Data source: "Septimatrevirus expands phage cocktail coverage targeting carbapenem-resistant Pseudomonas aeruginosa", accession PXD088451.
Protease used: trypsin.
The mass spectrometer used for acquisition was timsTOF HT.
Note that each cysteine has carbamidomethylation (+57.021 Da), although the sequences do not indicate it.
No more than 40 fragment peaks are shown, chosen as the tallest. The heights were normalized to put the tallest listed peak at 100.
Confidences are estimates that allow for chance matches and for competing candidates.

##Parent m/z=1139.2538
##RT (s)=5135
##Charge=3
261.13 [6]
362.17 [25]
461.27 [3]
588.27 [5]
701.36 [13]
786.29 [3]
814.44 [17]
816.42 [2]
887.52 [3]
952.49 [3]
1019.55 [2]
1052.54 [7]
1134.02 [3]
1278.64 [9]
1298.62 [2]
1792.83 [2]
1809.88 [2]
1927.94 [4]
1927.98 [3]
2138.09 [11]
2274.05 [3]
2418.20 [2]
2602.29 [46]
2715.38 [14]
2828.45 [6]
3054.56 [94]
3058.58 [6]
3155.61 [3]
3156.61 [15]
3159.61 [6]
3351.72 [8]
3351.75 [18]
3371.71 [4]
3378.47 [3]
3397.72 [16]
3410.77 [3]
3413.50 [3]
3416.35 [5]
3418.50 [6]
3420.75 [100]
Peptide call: M[Oxidation]ITPELIPSPFAAQGDKDPIPQTSSTGFANLR - 90%
Theoretical neutral mass: 3414.7130 Da; Error: +7.8 ppm; From protein: Tail fiber protein (A0AB39AI84); Measured neutral mass: 3414.740 Da
Peak labels: 261.13 is b2 | 362.17 is b3 | 588.27 is b5 | 701.36 is b6 | 814.44 is b7 | 952.49 is y9 | 1052.54 is y30^3 | 1278.64 is y12 | 1927.94 is b18 | 2138.09 is b20 | 2418.20 is y23 | 2602.29 is y25 | 2715.38 is y26 | 2828.45 is y27 | 3054.56 is y29 | 3155.61 is y30